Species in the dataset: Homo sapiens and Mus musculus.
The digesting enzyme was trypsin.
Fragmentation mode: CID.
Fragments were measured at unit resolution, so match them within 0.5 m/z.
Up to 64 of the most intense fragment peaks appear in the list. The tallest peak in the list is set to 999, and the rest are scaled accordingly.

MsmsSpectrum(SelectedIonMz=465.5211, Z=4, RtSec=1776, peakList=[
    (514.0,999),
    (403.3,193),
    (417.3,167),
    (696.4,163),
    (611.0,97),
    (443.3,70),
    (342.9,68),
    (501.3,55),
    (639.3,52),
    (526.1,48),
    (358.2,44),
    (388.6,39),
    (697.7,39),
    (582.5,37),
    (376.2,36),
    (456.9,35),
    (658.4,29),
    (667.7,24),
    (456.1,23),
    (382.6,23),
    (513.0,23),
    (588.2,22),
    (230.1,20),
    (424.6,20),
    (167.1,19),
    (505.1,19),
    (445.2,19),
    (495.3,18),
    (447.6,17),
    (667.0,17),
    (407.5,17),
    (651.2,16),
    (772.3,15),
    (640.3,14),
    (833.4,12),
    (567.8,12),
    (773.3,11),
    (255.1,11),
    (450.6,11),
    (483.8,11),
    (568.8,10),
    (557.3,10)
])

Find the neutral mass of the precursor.
Evaluating 4 × (m/z − 1.00728) gives 1858.055 Da.

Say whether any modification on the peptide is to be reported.
Yes. Present: a TMT 6/10/11-plex tag on the N-terminus and a TMT 6/10/11-plex tag on K13.

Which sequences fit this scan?
[TMT6plex]-QPALGHPGQRPDK[TMT6plex]
Confidence in the match: 0.99

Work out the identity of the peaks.
m/z 376.2: y1
m/z 417.3: b6^2
m/z 514.0: y7^2
m/z 526.1: b3
m/z 582.5: y8^2
m/z 588.2: y3
m/z 611.0: y9^2
m/z 639.3: b4
m/z 640.3: b4+i
m/z 658.4: y10-18^2
m/z 667.7: y10^2
m/z 696.4: b5
m/z 833.4: b6